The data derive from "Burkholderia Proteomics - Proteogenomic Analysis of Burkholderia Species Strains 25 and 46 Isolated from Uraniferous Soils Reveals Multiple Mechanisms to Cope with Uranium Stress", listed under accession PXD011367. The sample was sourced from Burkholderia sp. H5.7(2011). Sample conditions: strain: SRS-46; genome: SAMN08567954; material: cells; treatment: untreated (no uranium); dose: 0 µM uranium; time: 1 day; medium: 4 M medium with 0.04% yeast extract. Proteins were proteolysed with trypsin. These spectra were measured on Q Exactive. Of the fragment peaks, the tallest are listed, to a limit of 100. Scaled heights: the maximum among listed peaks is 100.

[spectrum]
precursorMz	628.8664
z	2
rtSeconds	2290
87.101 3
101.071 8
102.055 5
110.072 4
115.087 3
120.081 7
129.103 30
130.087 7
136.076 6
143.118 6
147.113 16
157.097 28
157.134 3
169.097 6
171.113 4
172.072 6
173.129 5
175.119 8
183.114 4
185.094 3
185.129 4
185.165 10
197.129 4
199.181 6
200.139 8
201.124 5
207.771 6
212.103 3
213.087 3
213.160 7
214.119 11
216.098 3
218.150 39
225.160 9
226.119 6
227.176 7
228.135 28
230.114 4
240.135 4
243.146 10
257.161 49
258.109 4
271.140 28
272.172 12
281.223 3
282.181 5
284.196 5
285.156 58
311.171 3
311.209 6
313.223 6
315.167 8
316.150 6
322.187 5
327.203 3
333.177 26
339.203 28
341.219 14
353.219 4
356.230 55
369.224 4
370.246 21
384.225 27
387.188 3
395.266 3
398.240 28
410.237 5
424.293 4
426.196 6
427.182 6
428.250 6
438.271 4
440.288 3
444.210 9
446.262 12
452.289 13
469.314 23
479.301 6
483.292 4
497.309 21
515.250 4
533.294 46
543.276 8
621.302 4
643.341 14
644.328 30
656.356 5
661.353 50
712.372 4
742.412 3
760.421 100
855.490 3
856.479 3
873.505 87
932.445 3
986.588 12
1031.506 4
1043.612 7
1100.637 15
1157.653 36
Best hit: VGGGLLVQSLDAK - 0.99
Mods: none | Molecular formula: C55H97N15O18 | Monoisotopic mass: 1255.7136 Da | Intensity explained: 72% | Bond coverage: 12 of 12
Matched peaks: 101.071 is immonium Q, 129.103 is a2, 130.087 is y1-NH3, 143.118 is internal GL-CO, 147.113 is y1, 157.097 is b2, 171.113 is internal GL, 172.072 is internal GGG, 185.165 is internal LV-CO, 199.181 is internal LL-CO, 200.139 is y2-H2O, 201.124 is y2-NH3, 213.160 is internal LV, 214.119 is b3, 216.098 is internal QS, 218.150 is y2, 227.176 is internal LL, 228.135 is internal VQ, 243.146 is a4, 271.140 is b4, 284.196 is internal GLL, 285.156 is internal GGGL, 315.167 is y3-H2O, 316.150 is y3-NH3, 333.177 is y3, 341.219 is internal LVQ, 356.230 is a5, 384.225 is b5, 387.188 is internal SLDA, 428.250 is y4-H2O, 444.210 is internal QSLD, 446.262 is y4, 469.314 is a6, 479.301 is b6-H2O, 497.309 is b6, 533.294 is y5, 643.341 is y6-H2O, 644.328 is y6-NH3, 661.353 is y6, 742.412 is y7-H2O, 760.421 is y7, 855.490 is y8-H2O, 856.479 is y8-NH3, 873.505 is y8, 986.588 is y9, 1043.612 is y10, 1100.637 is y11, 1157.653 is y12